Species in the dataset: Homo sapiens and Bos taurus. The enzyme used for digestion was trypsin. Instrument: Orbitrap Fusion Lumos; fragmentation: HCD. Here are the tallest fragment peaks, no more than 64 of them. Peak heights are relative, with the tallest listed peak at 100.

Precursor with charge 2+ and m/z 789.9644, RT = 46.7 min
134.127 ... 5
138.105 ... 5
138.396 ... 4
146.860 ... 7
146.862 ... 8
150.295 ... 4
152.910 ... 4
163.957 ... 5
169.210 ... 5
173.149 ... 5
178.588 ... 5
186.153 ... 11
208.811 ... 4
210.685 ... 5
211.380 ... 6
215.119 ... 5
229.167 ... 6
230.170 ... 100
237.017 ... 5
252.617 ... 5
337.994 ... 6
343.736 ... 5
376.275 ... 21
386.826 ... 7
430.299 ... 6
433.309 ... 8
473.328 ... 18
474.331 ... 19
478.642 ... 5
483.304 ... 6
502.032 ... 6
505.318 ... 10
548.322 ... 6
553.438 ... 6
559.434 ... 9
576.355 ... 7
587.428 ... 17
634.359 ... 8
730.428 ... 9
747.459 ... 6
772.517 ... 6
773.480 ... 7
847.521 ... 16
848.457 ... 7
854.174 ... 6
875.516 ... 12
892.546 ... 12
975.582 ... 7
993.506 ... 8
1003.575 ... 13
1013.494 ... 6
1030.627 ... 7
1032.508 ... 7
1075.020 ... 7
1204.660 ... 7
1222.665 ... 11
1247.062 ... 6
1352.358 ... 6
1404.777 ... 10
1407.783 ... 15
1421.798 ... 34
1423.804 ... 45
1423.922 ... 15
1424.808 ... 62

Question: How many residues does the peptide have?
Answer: Residues: 7.

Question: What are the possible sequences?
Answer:
1. (+229.16)-K(+229.16)C(+57.02)QQAEK(+229.16) | 99%

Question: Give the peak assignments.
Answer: 230.170 is tag ion | 376.275 is y1 | 505.318 is y2 | 559.434 is a1 | 576.355 is y3 | 587.428 is b1 | 730.428 is b2-NH3 | 747.459 is b2 | 847.521 is a3 | 875.516 is b3 | 975.582 is a4 | 1003.575 is b4

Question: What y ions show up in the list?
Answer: y1, y2 and y3.

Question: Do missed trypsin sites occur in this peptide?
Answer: The sequence shows 1: after K1.

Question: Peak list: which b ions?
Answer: b1, b2, b3 and b4.